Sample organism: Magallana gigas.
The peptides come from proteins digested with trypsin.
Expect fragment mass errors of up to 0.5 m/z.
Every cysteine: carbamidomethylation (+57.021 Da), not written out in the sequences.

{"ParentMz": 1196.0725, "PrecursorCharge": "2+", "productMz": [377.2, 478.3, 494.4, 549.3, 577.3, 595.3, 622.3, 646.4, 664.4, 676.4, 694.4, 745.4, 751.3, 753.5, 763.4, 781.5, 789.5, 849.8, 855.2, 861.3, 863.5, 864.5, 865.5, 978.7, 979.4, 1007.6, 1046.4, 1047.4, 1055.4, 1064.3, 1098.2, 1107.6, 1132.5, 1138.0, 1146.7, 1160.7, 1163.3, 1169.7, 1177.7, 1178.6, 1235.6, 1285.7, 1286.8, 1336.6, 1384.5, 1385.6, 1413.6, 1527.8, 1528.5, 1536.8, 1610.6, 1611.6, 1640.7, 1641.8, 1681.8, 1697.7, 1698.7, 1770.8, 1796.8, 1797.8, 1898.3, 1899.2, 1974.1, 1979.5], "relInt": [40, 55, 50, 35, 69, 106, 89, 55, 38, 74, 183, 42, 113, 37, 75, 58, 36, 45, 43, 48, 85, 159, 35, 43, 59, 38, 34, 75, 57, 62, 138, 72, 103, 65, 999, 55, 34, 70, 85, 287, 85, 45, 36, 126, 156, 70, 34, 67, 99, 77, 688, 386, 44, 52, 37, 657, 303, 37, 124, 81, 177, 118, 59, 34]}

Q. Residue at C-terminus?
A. Residue: arginine (R).

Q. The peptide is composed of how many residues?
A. 22 residues in total.

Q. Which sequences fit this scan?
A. VPPSITVSPEGGYQDIETTNMR, 99%

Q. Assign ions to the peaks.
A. 622.3 is y5, 751.3 is y6, 864.5 is y7, 979.4 is y8, 1107.6 is y9, 664.4 is y11++, 1384.5 is y12, 1610.6 is y14, 1697.7 is y15, 1796.8 is y16, 1098.2 is y20++, 1146.7 is y21++, 494.4 is b5, 595.3 is b6, 694.4 is b7, 781.5 is b8, 1007.6 is b10, 1527.8 is b15, 1640.7 is b16, 577.3 is b6-H2O, 676.4 is b7-H2O, 763.4 is b8-H2O, 1046.4 is b11-H2O, 753.5 is a8, 865.5 is y7 isotope, 1385.6 is y12 isotope, 1611.6 is y14 isotope, 1641.8 is b16 isotope, 1698.7 is y15 isotope, 1797.8 is y16 isotope

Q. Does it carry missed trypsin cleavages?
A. None were missed.